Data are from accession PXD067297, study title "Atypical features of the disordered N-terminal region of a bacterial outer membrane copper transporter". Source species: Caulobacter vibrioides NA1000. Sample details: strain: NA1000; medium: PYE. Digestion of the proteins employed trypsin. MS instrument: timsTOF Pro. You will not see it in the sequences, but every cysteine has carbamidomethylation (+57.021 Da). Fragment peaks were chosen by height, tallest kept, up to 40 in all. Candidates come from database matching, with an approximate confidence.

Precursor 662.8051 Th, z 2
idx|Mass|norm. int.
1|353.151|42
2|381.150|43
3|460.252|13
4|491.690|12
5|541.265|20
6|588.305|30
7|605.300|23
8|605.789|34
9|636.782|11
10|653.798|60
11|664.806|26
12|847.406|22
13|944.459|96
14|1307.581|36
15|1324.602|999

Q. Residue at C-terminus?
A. Arginine (R)

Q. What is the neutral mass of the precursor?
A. 1323.596 Da. Working: subtract the proton mass 1.00728 from the m/z, then multiply by 2.

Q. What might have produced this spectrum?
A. DGAHPCVGATPSR 0.99

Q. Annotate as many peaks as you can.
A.
b4+: 381.150
y4+: 460.252
y10++: 541.265
y6+: 588.305
y12++: 605.300
parent-H2O++: 653.798
y8+: 847.406
y9+: 944.459
parent+: 1324.602